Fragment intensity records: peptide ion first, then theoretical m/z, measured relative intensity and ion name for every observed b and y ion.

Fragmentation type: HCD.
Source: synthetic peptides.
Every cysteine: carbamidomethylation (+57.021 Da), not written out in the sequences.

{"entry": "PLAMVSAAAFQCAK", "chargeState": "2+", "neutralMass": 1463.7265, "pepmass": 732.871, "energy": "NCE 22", "ions": {"953.4509": [100.0, "y9"], "512.2901": [59.0, "b5"], "724.3447": [46.0, "y6"], "1052.5193": [41.0, "y10"], "795.3818": [39.0, "y7"], "413.2217": [37.0, "b4"], "1254.5969": [37.0, "y12"], "866.4189": [30.0, "y8"], "282.1812": [29.0, "b3"], "653.3076": [24.0, "y5"], "211.1441": [23.0, "b2"], "1183.5598": [22.0, "y11"], "670.3593": [19.0, "b7"], "599.3221": [18.0, "b6"], "741.3964": [18.0, "b8"], "812.4335": [13.0, "b9"], "378.1806": [12.0, "y3"], "506.2391": [11.0, "y4"], "959.5019": [8.0, "b10"], "1087.5604": [6.0, "b11"], "1318.6283": [5.0, "b13"], "147.1128": [4.0, "y1"], "218.1499": [2.0, "y2"], "1247.5912": [2.0, "b12"], "1367.6810": [2.0, "y13"]}}

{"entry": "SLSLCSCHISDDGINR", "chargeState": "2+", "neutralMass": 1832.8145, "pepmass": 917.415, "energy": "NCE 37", "ions": {"459.2674": [100.0, "y4"], "776.3533": [59.0, "y7"], "201.1234": [50.0, "b2"], "574.2944": [45.0, "y5"], "889.4374": [36.0, "y8"], "288.1554": [33.0, "b3"], "1026.4963": [26.0, "y9"], "175.1190": [24.0, "y1"], "1273.5590": [22.0, "y11"], "1433.5896": [19.0, "y12"], "1186.5270": [13.0, "y10"], "289.1619": [12.0, "y2"], "689.3213": [12.0, "y6"], "717.2985": [12.0, "y12²⁺"], "945.3917": [9.0, "b8"], "817.3565": [7.0, "y14²⁺"], "513.7518": [5.0, "y9²⁺"], "402.2459": [3.0, "y3"], "830.3587": [3.0, "b15²⁺"], "1633.7057": [3.0, "y14"], "561.2701": [2.0, "b5"]}}

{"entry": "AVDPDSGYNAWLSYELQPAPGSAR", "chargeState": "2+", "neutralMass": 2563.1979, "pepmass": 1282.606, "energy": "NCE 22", "ions": {"655.3522": [100.0, "y7"], "1140.0400": [56.0, "y21²⁺"], "1909.8602": [36.0, "b17"], "487.2623": [35.0, "y5"], "1275.6328": [35.0, "y12"], "783.4108": [24.0, "y8"], "1289.5797": [18.0, "b12"], "1176.4956": [17.0, "b11"], "1025.5375": [16.0, "y10"], "1197.5535": [16.0, "y22²⁺"], "1388.7168": [15.0, "y13"], "1188.6007": [11.0, "y11"], "1574.7961": [11.0, "y14"], "896.4948": [10.0, "y9"], "990.4163": [10.0, "b10"], "1781.8018": [9.0, "b16"], "1645.8333": [7.0, "y15"], "1668.7177": [7.0, "b15"], "1376.6117": [4.0, "b13"], "1759.8762": [4.0, "y16"], "175.1190": [3.0, "y1"], "805.3363": [3.0, "b8"], "919.3792": [3.0, "b9"], "1034.0001": [3.0, "y19²⁺"]}}

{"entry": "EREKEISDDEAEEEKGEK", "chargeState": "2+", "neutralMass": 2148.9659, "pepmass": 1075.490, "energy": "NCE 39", "ions": {"333.1768": [100.0, "y3"], "1102.5011": [67.0, "b9"], "461.2718": [63.0, "y4"], "987.4742": [55.0, "b8"], "672.3311": [37.0, "b5"], "147.1128": [27.0, "y1"], "590.3144": [27.0, "y5"], "1431.6234": [26.0, "b12"], "1231.5437": [24.0, "b10"], "543.2885": [23.0, "b4"], "1560.6660": [21.0, "b13"], "719.3570": [20.0, "y6"], "937.9161": [20.0, "b16²⁺"], "286.1510": [18.0, "b2"], "785.4152": [18.0, "b6"], "415.1936": [17.0, "b3"], "1002.4374": [17.0, "b17²⁺"], "551.7542": [14.0, "b9²⁺"], "1302.5808": [14.0, "b11"], "716.3154": [13.0, "b12²⁺"], "276.1554": [12.0, "y2"], "1689.7086": [12.0, "b14"], "616.2755": [11.0, "b10²⁺"], "651.7941": [10.0, "b11²⁺"], "1048.4794": [10.0, "y9"], "780.8366": [8.0, "b13²⁺"], "919.4367": [8.0, "y8"], "1163.5062": [8.0, "y10"], "845.3579": [7.0, "b14²⁺"], "848.3996": [7.0, "y7"], "1365.5652": [7.0, "y12"], "872.4472": [5.0, "b7"], "1010.9689": [5.0, "y17²⁺"], "1478.6493": [4.0, "y13"], "1817.8036": [4.0, "b15"]}}

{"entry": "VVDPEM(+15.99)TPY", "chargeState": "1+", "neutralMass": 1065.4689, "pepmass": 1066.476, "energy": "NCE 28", "ions": {"788.3495": [100.0, "b7"], "753.3124": [89.0, "y6"], "279.1339": [33.0, "y2"], "687.3018": [33.0, "b6"], "868.3393": [15.0, "y7"], "540.2664": [14.0, "b5"], "380.1816": [13.0, "y3"], "527.2170": [9.0, "y4"], "314.1711": [7.0, "b3"], "885.4022": [2.0, "b8"], "199.1441": [1.0, "b2"], "656.2596": [1.0, "y5"]}}